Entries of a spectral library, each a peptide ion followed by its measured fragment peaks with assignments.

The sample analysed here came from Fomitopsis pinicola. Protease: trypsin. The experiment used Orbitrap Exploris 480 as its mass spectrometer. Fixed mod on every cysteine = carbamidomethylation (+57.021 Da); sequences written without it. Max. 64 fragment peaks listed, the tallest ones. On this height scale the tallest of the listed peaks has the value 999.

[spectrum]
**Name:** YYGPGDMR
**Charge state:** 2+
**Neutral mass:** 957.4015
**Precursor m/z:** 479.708
Ion m/z, Relative intensity, assignment
120.081, 108, 
129.102, 277, 
136.076, 999, immonium Y
136.088, 74, 
140.761, 58, 
147.113, 97, 
173.129, 258, 
175.119, 118, y1+
201.123, 280, 
221.939, 53, 
226.551, 877, 
291.937, 80, 
299.140, 326, a2+
306.160, 349, y2+
309.950, 99, 
310.944, 73, 
323.183, 136, 
338.531, 57, 
344.937, 82, 
360.914, 65, 
361.924, 67, 
366.883, 101, 
379.885, 147, 
380.928, 68, 
384.882, 114, 
385.926, 136, 
397.898, 83, 
452.333, 79, 
504.268, 74, 
575.256, 73, y5+
614.092, 56, 
632.283, 438, y6+
633.295, 98, 
645.356, 232, 
758.446, 71, 
795.349, 81, y7+
Confidence in the match: 0.99